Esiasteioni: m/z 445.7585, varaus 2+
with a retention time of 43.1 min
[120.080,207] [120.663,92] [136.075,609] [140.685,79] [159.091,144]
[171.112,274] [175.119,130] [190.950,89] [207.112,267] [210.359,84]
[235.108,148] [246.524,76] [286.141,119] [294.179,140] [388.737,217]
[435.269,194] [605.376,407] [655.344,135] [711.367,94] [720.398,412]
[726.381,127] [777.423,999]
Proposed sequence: LGDGLFLR - almost certain, 99%
Calculated mass: 889.5022 Da; Precursor error: +0.3 ppm; Matched intensity: 54%; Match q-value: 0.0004; Species: Caenorhabditis elegans; Observed mass: 889.502 Da; Order taken from the database: G4-L5, F6-L7
Peak annotations:
- y1+, 175.12
- y3+, 435.27
- y5+, 605.38
- y6+, 720.40
- y7+, 777.42
- b2+, 171.11
- b3+, 286.14
- Imm-F, 120.08

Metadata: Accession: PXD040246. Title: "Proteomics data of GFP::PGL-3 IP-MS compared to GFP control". The sample derives from Caenorhabditis elegans. Sample details: material: embryos; treatment: heat stress (26 °C); extract: GFP-Trap immunoprecipitation. For digestion, trypsin was used. MS2 spectra: HCD, acquired on Orbitrap Exploris 480.